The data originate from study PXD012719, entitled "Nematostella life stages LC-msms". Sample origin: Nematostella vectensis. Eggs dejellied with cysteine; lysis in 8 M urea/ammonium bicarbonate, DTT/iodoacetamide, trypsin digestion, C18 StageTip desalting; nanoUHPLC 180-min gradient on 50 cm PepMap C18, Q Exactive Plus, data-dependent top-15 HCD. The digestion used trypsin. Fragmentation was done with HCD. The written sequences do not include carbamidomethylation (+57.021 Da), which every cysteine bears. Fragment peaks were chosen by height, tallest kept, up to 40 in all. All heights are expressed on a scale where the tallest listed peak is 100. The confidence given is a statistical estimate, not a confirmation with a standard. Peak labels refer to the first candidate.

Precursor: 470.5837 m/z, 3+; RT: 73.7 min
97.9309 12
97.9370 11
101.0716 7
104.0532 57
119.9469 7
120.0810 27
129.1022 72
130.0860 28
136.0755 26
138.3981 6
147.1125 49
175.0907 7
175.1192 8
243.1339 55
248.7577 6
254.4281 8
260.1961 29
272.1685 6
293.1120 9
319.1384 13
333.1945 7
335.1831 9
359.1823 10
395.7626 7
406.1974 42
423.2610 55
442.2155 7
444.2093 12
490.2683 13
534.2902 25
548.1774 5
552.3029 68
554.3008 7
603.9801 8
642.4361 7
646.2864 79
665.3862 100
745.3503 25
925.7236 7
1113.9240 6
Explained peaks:
104.0532	imm(M)
129.1022	y1-H2O+
130.0860	y1-NH3+
136.0755	imm(Y)
147.1125	y1+
175.0907	a2+
243.1339	internal-IE
260.1961	y2+
293.1120	internal-EY
333.1945	y5++
406.1974	internal-IEY
423.2610	y3+
442.2155	b4-H2O+
444.2093	internal-AKED
534.2902	y4-H2O+
552.3029	y4+
646.2864	b6+
665.3862	y5+
745.3503	b7+
First choice: MAKEDAVIEYLK [0.99]
Mods: none
Formula: C63H104N14O20S
Precursor error: +1.5 ppm
Cleavages seen: 6 of 11
Protein match: FERM domain-containing protein (NEMVEDRAFT_v1g247943, A7SXF9)
Protein's organism: Nematostella vectensis
Neutral mass: 1408.729 Da
Stretches of unproven order: M1-A6